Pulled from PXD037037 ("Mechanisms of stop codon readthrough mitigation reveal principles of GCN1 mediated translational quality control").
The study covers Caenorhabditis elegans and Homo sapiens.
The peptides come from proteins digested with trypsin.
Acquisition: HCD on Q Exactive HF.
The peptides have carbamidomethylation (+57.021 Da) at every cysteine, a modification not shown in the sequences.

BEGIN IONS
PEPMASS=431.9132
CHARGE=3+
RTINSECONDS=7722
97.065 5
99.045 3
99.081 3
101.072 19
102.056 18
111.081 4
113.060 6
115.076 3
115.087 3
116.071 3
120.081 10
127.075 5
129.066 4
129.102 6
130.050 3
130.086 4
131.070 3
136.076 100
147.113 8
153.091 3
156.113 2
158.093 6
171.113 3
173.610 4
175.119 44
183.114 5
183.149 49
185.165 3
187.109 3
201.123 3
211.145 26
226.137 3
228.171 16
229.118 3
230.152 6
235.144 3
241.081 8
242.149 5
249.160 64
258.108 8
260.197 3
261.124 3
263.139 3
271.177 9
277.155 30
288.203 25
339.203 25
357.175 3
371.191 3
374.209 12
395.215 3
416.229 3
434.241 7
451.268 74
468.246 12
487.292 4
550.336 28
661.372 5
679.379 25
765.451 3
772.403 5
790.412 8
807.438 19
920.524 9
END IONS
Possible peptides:
1) LYPLQEVYIR | 99%
Error: +3.8 ppm; Explained intensity: 83%; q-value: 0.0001; Residues whose order the peaks leave open: L1-Y2
Assigned peaks: 136.076 [immonium Y], 451.268 [y3], 249.160 [a2], 183.149 [internal-PL-CO], 175.119 [y1], 277.155 [b2], 550.336 [y4], 211.145 [internal-PL], 339.203 [internal-PLQ], 679.379 [y5], 288.203 [y2], 101.072 [immonium Q], 807.438 [y6], 102.056 [immonium E], 468.246 [internal-PLQE], 374.209 [b3], 920.524 [y7], 271.177 [y2-NH3], 258.108 [internal-QE], 790.412 [y6-NH3], 434.241 [y3-NH3], 158.093 [y1-NH3], 661.372 [y5-H2O], 242.149 [internal-LQ], 487.292 [b4], 201.123 [internal-EV-CO], 229.118 [internal-EV], 261.124 [internal-YP], 235.144 [internal-VY-CO], 263.139 [internal-VY], 371.191 [internal-LQE], 395.215 [y6-H2O++], 226.137 [y3++], 357.175 [internal-QEV]